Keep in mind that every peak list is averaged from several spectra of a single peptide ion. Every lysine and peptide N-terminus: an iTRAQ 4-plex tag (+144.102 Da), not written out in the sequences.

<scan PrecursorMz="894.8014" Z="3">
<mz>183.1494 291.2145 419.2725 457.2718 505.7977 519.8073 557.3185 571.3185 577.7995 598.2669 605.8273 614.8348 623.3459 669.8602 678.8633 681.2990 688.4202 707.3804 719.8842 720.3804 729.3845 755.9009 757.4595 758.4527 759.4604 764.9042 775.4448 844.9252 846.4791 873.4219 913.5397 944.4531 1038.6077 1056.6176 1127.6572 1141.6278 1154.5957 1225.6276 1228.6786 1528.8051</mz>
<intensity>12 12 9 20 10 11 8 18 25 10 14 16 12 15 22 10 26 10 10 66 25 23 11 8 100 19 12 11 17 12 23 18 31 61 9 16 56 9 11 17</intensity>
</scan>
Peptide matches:
  KAEAAPGPMSQTAPIASSS(ph)LQK, probability 50%
  KAEAAPGPMSQTAPIASS(ph)SLQK, probability 30%
  KAEAAPGPMSQTAPIAS(ph)SSLQK, probability 15%
Positional isomers that this scan does not fully resolve.
From protein: Protocadherin-16 (Dchs1, E9PVD3)
Protein positions: 2960-2981
Species: Mus musculus
Ion assignments (best match): b(5) at 759.4604, b(12)-18(2+) at 720.3804, y(9)-98 at 1056.6176, y(9) at 1154.5957, b(4) at 688.4202, b(12)(2+) at 729.3845, y(9)(2+) at 577.7995, b(13)-18(2+) at 755.9009, b(7) at 913.5397, b(11)(2+) at 678.8633, b(7)(2+) at 457.2718, b(13)(2+) at 764.9042, y(7) at 944.4531, b(9)(2+) at 571.3185, y(7)-98 at 846.4791, b(13) at 1528.8051, b(9) at 1141.6278, b(10)(2+) at 614.8348, b(11)-18(2+) at 669.8602, b(10)-18(2+) at 605.8273, y(6) at 873.4219, y(1) at 291.2145, y(6)-98 at 775.4448, b(8)(2+) at 505.7977, PGPMSQ internal at 598.2669, y(10) at 1225.6276, y(2) at 419.2725, y(10)-98 at 1127.6572

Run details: Sample: Mus musculus. Fragmentation type: HCD.